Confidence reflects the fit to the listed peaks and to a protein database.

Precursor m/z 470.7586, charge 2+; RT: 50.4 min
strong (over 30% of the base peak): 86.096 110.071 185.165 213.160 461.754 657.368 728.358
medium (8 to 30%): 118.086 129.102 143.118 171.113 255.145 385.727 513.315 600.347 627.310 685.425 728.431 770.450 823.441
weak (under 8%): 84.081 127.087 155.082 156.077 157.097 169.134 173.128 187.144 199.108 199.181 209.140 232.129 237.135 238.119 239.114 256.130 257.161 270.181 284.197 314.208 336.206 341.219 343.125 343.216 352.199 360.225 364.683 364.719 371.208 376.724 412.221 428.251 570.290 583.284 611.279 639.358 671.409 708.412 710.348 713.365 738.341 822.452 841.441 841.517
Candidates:
1. VLTGDSIHV (confidence 99%)
Elemental formula: C41H69N11O14
Mass error: +0.1 ppm
Intensity explained: 55%
Bond coverage: 6 of 8
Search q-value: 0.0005
Protein: Zinc finger X-chromosomal protein (ZFX, P17010)
Taxon: Homo sapiens
Observed mass: 939.503 Da
What each peak is: Imm-L/I at 86.096 | a2+ at 185.165 | y7+ at 728.358 | b2+ at 213.160 | parent-H2O++ at 461.754 | Imm-H at 110.071 | y2+ at 255.145 | y6+ at 627.310 | y1+ at 118.086 | y8+ at 841.441 | b8++ at 412.221 | y2-H2O+ at 237.135 | b3+ at 314.208 | y7++ at 364.683 | y7-H2O+ at 710.348 | y5+ at 570.290
Likely interfering peptide: VLGPTLKNV, 2+, precursor 470.80. Ions: y2+ at 232.129 | b3+ at 270.181 | y3+ at 360.225 | y6+ at 671.409 | y7+ at 728.431 | y8+ at 841.517

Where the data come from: Sample origin: Homo sapiens. The sample: run type: fraction series; strain: SK-N-MC expressing HLA-A*02:01; material: cells; health: Ewing sarcoma; treatment: interferon gamma; dose: 100 IU/mL; time: 24 h; extract: HLA class I peptides (bb7.2 immunoprecipitation); fraction: 7. Note that the peptides were measured with no protease digestion. MS2 spectra: HCD, acquired on Orbitrap Fusion.